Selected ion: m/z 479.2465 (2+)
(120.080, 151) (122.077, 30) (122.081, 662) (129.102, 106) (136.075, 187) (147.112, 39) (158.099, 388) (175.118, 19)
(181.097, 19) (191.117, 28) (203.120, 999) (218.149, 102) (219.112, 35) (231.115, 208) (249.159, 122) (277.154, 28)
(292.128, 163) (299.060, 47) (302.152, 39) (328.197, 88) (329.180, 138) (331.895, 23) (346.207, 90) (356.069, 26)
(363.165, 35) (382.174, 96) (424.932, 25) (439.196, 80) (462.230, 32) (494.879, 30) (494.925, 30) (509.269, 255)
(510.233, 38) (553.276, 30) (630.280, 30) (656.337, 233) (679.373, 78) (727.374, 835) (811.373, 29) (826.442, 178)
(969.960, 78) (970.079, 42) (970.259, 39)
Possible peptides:
1) MVAFYQAK (almost certain)
Modifications: none
Elemental formula: C45H68N10O11S
Calculated mass: 956.4790 Da
Explained intensity: 70%
From protein: Galactokinase (SS50377_19102, V6LCI3)
Location: 459-466
Ions assigned:
ion	m/z
imm(F)	120.080
y1-H2O	129.102
imm(Y)	136.075
y1	147.112
int. AF-CO	191.117
a2	203.120
y2	218.149
int. AF	219.112
b2	231.115
int. YQ	292.128
b3	302.152
y3-H2O	328.197
y3-NH3	329.180
y3	346.207
int. YQA	363.165
int. AFY	382.174
int. FYQ	439.196
y4	509.269
int. AFYQ	510.233
y5	656.337
y6	727.374
b7	811.373
y7	826.442

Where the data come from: organism=Spironucleus salmonicida. The peptides result from digestion with trypsin. The measurements were made on Orbitrap Fusion Lumos.